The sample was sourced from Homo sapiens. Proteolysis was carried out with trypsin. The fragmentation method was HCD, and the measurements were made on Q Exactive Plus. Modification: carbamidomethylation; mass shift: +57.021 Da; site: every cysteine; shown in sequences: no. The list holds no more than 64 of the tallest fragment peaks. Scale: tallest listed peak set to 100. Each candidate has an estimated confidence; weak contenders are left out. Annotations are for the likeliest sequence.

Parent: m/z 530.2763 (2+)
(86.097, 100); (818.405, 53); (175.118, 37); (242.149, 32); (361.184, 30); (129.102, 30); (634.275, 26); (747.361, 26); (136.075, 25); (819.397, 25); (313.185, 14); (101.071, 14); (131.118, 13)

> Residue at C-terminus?
R, that is, arginine.

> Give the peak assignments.
y1 +R 175.118
y3 +EG 361.184
y6 +TGN(+0.98) 634.275
y7 +L 747.361
y8 +A 818.405
b2 +LQ 242.149
b3 +A 313.185
imm(L/I) 86.097
imm(Q) 101.071

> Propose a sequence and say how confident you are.
LQALTGN(+0.98)EGR
Confidence: 0.95

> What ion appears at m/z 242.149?
Assignment for m/z 242.149: b2, i.e. the first 2 residues (LQ), charge 1+.

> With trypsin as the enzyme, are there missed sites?
Zero missed sites.